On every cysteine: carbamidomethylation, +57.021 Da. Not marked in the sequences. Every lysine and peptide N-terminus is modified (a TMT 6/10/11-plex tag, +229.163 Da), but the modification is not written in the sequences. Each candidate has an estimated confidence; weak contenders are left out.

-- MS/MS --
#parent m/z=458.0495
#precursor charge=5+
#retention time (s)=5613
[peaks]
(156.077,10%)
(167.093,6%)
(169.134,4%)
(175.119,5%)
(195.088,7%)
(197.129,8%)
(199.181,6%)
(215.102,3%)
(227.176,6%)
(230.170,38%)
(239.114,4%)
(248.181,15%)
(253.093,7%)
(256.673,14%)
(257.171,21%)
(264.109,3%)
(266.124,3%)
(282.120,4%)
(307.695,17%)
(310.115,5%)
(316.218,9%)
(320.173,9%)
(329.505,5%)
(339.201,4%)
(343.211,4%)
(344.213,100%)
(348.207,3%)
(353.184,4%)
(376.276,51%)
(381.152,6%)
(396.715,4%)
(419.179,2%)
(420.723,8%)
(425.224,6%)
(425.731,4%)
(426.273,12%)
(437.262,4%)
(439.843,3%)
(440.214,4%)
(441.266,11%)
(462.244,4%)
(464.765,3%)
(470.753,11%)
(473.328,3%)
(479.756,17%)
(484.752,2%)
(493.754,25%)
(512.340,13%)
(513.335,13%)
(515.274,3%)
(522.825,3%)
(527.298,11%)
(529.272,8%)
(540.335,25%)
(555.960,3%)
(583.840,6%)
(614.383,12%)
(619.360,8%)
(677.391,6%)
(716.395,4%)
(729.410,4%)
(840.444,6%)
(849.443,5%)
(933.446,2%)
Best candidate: NPVHNGHALLM[Oxidation]QDTHK (near certain, 99%)
Molecular formula: C93[13C]8H162N28[15N]2O28S
Mass error: +0.3 ppm
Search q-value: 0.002
Protein: Bifunctional 3'-phosphoadenosine 5'-phosphosulfate synthase 1 (PAPSS1, O43252)
Position in protein: 422-437
Species: Homo sapiens
Ion assignments:
- 167.093: int. GH-CO
- 169.134: int. PV-CO
- 195.088: int. GH
- 197.129: int. PV
- 199.181: int. LL-CO
- 227.176: int. LL
- 230.170: cleaved tag
- 239.114: int. TH
- 257.171: y2^2
- 266.124: int. GHA
- 307.695: y3^2
- 316.218: a1
- 339.201: b4^2
- 344.213: b1
- 376.276: y1
- 420.723: y5-NH3^2
- 441.266: b2
- 484.752: b7-NH3^2
- 493.754: y6-H2O^2
- 512.340: a3
- 513.335: y2
- 540.335: b3
- 614.383: y3
- 677.391: b4
- 729.410: y4
- 840.444: y5-NH3

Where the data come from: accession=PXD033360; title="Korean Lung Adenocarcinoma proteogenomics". Taxon: Homo sapiens. The proteins were cleaved with trypsin. Spectra from Q Exactive, fragmentation method HCD.